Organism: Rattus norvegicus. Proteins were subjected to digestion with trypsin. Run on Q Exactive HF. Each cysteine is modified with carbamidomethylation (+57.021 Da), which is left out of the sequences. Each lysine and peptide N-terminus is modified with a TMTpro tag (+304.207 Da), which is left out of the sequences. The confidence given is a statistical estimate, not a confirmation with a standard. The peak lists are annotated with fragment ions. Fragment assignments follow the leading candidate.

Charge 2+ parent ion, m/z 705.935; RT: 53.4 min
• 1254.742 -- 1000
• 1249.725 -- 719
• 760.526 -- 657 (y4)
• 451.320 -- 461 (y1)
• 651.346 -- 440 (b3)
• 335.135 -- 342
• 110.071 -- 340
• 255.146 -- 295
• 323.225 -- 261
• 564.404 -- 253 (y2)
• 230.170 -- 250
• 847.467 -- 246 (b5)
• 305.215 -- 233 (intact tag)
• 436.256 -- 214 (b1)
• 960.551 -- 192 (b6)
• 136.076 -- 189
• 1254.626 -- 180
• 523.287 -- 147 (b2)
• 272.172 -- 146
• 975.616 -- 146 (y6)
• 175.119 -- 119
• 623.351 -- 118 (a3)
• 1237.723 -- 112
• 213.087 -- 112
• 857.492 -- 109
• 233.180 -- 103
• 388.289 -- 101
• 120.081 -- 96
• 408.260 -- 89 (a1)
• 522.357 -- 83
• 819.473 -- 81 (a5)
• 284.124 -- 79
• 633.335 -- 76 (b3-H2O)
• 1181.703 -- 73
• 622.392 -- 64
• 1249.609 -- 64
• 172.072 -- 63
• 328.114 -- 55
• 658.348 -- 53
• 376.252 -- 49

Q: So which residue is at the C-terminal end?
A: Lysine, i.e. K.

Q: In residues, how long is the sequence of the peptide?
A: 7 amino acid residues.

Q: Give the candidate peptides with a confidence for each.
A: MSQPVLK
Assignment confidence: firm

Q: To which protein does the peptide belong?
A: Rho guanine nucleotide exchange factor 26 (Arhgef26, D4A1D2), residues 337 to 343 (not unique: other genes encoding it, 1).

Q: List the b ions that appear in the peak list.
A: b1, b2, b3, b5 and b6.